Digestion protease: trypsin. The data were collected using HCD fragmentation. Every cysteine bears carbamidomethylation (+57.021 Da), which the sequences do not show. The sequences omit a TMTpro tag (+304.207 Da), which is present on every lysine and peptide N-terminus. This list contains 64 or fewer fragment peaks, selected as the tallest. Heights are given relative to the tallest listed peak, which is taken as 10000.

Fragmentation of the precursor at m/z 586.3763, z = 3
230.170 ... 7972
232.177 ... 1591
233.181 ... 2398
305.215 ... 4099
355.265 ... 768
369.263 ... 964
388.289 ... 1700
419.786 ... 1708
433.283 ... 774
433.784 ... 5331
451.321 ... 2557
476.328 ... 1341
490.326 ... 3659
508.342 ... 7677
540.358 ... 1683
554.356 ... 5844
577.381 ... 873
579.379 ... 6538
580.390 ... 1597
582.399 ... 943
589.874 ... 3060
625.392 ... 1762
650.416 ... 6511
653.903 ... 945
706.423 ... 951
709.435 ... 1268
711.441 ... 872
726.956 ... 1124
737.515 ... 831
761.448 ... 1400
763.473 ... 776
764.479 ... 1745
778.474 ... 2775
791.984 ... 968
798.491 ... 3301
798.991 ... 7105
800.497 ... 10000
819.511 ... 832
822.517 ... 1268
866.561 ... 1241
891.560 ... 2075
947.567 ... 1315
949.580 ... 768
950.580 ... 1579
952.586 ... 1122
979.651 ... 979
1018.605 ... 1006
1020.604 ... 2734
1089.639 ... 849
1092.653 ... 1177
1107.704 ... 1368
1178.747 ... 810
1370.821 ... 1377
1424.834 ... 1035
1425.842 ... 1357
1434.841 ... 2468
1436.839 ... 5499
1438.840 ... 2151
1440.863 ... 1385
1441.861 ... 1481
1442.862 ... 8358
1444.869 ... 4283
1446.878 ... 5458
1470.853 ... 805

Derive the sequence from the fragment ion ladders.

A precursor at m/z 586.3763 with charge 3+ means a neutral mass of 1756.107 Da.

Starting from water plus a proton (19.018), the y series reads from the C-terminus:
y1 451.321: +432.303 = K(+304.21)
y2 508.342: +57.021 = G
y3 579.379: +71.037 = A
y4 650.416: +71.037 = A
y5 778.474: +128.058 = Q
y6 891.560: +113.086 = L/I
y7 1020.604: +129.044 = E
Last y -> MH+ (whole peptide): 736.51 = K(+304.21) with the terminal +304.21

b-ion ladder, read starting at the N-terminus, from a single proton (1.007):
b1 737.515: +736.508 = K(+304.21) with the terminal +304.21
b2 866.561: +129.046 = E
b3 979.651: +113.090 = L/I
b4 1107.704: +128.053 = Q
b5 1178.747: +71.043 = A
Subtracting water and the last b ion from MH+: 560.36 = maybe K(+304.21) + Q; order not shown

With a calculated mass of 1756.103 Da, KELQAAGK is the matched peptide. The masses do not tell L from I, so that choice is not read from the ladders.

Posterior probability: 99%
Assignments:
305.215 → intact tag
369.263 → b1(2+)
433.784 → b2(2+)
451.321 → y1
490.326 → b3(2+)
508.342 → y2
554.356 → b4(2+)
579.379 → y3
589.874 → b5(2+)
625.392 → b6(2+)
650.416 → y4
653.903 → b7(2+)
737.515 → b1
761.448 → y5-17
778.474 → y5
866.561 → b2
891.560 → y6
979.651 → b3
1020.604 → y7
1107.704 → b4
1178.747 → b5